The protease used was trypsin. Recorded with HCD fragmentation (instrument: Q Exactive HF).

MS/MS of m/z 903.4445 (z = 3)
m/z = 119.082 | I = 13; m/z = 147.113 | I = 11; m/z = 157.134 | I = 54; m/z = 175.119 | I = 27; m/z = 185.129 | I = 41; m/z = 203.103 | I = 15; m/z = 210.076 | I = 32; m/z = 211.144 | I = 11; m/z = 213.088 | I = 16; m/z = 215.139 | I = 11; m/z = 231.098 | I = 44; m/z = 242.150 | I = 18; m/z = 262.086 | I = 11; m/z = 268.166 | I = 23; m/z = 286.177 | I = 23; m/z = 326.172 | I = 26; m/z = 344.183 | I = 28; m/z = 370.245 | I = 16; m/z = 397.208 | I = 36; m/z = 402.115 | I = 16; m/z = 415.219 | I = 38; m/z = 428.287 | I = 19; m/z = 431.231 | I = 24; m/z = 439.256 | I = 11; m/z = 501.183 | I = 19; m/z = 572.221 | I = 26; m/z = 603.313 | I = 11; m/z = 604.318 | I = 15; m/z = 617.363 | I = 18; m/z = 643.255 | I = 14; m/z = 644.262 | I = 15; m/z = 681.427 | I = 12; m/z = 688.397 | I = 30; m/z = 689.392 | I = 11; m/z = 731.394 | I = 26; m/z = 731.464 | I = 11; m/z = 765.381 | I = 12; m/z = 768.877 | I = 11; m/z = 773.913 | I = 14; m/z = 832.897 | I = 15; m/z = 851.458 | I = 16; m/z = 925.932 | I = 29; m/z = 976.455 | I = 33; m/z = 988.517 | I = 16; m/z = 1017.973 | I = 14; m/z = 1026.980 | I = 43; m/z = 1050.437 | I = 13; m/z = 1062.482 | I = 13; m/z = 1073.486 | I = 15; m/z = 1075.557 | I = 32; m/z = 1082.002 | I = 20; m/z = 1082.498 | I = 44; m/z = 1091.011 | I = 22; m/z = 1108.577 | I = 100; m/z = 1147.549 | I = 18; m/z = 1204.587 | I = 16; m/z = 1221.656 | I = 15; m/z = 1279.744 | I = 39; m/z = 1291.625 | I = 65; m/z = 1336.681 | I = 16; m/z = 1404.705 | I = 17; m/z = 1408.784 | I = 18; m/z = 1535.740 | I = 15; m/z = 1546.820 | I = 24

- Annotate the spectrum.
  157.134 = a2, 175.119 = y1, 185.129 = b2, 203.103 = internal-TT, 213.088 = internal-TE-18, 215.139 = internal-IT, 231.098 = internal-TE, 242.150 = internal-LQ, 268.166 = b3-18, 286.177 = b3, 326.172 = internal-ITE-18, 344.183 = internal-ITE, 397.208 = b4-18, 415.219 = b4, 617.363 = y5, 688.397 = y6, 832.897 = y14^2+, 851.458 = y7, 925.932 = y16^2+, 976.455 = y17^2+, 988.517 = y8, 1017.973 = y18-18^2+, 1026.980 = y18^2+, 1075.557 = y9, 1082.002 = y19-18^2+, 1082.498 = y19-17^2+, 1091.011 = y19^2+, 1147.549 = y20^2+, 1204.587 = y10, 1291.625 = y11, 1404.705 = y12, 1535.740 = y13

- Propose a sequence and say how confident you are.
  - AITELQTTGEEMISESHYASELIR [confident, 99%]